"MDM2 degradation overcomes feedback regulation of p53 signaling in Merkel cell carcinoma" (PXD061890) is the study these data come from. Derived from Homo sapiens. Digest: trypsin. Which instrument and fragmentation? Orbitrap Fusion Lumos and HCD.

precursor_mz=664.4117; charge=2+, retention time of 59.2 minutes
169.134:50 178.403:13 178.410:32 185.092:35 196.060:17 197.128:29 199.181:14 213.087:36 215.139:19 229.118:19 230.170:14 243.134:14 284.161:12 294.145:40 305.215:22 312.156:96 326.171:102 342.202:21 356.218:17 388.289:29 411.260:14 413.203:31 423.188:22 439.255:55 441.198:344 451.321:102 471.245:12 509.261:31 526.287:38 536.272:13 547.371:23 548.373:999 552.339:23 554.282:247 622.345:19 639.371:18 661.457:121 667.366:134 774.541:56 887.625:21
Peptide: DPVEILIPK(tmtpro) [99%]
PTMs: a TMTpro tag on K9
Organism: Homo sapiens
Observed mass: 1326.809 Da
Explained peaks:
169.134 50 PV-CO internal
178.403 13 none
178.410 32 none
185.092 35 a2
196.060 17 none
197.128 29 PV internal
199.181 14 none
213.087 36 b2
215.139 19 EI-CO internal
229.118 19 VE internal
230.170 14 none
243.134 14 EI internal
284.161 12 a3
294.145 40 b3-H2O
305.215 22 whole tag
312.156 96 b3
326.171 102 PVE internal
342.202 21 VEI internal
356.218 17 EIL internal
388.289 29 none
411.260 14 none
413.203 31 a4
423.188 22 b4-H2O
439.255 55 PVEI internal
441.198 344 b4
451.321 102 y1
471.245 12 none
509.261 31 none
526.287 38 a5
536.272 13 b5-H2O
547.371 23 none
548.373 999 y2
552.339 23 PVEIL internal
554.282 247 b5
622.345 19 none
639.371 18 a6
661.457 121 y3
667.366 134 b6
774.541 56 y4
887.625 21 y5